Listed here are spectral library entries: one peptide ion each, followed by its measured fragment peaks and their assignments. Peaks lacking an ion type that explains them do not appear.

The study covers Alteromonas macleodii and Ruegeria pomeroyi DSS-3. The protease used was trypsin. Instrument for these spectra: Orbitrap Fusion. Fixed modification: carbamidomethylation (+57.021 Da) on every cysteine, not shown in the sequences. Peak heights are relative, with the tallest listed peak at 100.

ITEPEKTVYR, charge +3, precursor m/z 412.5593
158.092   9 [y1-NH3]
173.128   6 [int TV-CO]
175.119   37 [y1]
187.144   22 [a2]
197.128   12 [b2-H2O]
199.108   32 [int EP-CO]
201.123   6 [int TV]
203.102   55 [int TE-CO]
209.092   7 [int EP-H2O]
213.087   6 [int TE-H2O]
215.139   8 [b2]
227.102   30 [int EP]
231.097   22 [int TE]
240.134   18 [int EK-H2O]
258.145   5 [int EK]
321.155   11 [y2-NH3]
333.700   6 [y5^2+]
338.182   22 [y2]
355.197   10 [int PEK]
389.215   6 [y6-H2O^2+]
398.222   4 [y6^2+]
437.251   25 [y3]
437.743   9 [y7-H2O^2+]
446.748   100 [y7^2+]
456.246   5 [int PEKT]
502.264   31 [y8-H2O^2+]
520.291   5 [y4-H2O]
538.298   69 [y4]
561.791   6 [y9^2+]
649.368   4 [y5-NH3]
666.393   67 [y5]
777.422   4 [y6-H2O]
795.435   41 [y6]
875.467   5 [y7-NH3]
892.488   80 [y7]
Confidence: 99%

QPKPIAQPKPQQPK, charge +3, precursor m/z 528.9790
183.149   12 [int PI-CO]
200.103   5 [int AQ]
208.108   31 [b2-H2O]
209.092   9 [b2-NH3]
211.144   7 [int PI]
226.120   21 [b2]
226.155   64 [y2-H2O]
244.166   35 [y2]
282.182   6 [int PIA]
299.171   5 [y5^2+]
309.684   4 [b6-NH3^2+]
336.203   6 [b3-H2O]
337.187   9 [b3-NH3]
339.238   4 [int KPI]
354.177   34 [int PQQ]
354.215   9 [b3]
355.198   11 [y3-NH3]
372.224   6 [y3]
411.745   10 [y7^2+]
434.241   3 [b4-NH3]
467.265   6 [y8-NH3^2+]
511.294   4 [y9^2+]
522.975   41 [precursor-H2O^3+]
523.307   69 [precursor-NH3^3+]
547.325   20 [b5-NH3]
579.326   12 [int PKPQQ]
597.336   100 [y5]
607.360   4 [b11^2+]
616.361   20 [y11^2+]
617.373   11 [b6-H2O]
618.363   21 [b6-NH3]
635.391   10 [b6]
662.383   4 [b12-H2O^2+]
680.408   9 [y12^2+]
725.430   7 [y6]
745.435   23 [b7-H2O]
822.484   43 [y7]
Confidence: 99%

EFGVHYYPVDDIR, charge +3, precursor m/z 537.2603
158.092   3 [y1-NH3]
169.133   9 [int PV-CO]
175.119   16 [y1]
197.128   3 [int PV]
201.123   4 [int DI-CO]
229.118   1 [int DI]
231.062   1 [int DD]
237.135   1 [int VH]
249.123   11 [a2]
259.107   7 [b2-H2O]
271.176   5 [y2-NH3]
273.134   6 [int HY-CO]
288.202   100 [y2]
294.155   11 [int GVH]
301.129   8 [int HY]
312.153   3 [int PVD]
330.129   2 [int VDD]
357.692   6 [y6^2+]
386.204   1 [y3-NH3]
403.230   11 [y3]
427.182   5 [int PVDD]
457.219   5 [int GVHY]
464.193   2 [int HYY]
501.229   2 [y4-NH3]
518.256   32 [y4]
552.256   33 [b5-H2O]
570.266   2 [b5]
589.286   2 [y9^2+]
617.324   16 [y5]
667.330   1 [y11^2+]
697.357   1 [y6-NH3]
705.332   1 [a6]
714.377   27 [y6]
733.329   2 [b6]
877.441   6 [y7]
878.380   26 [b7-H2O]
896.392   3 [b7]
1040.504   6 [y8]
Confidence: 99%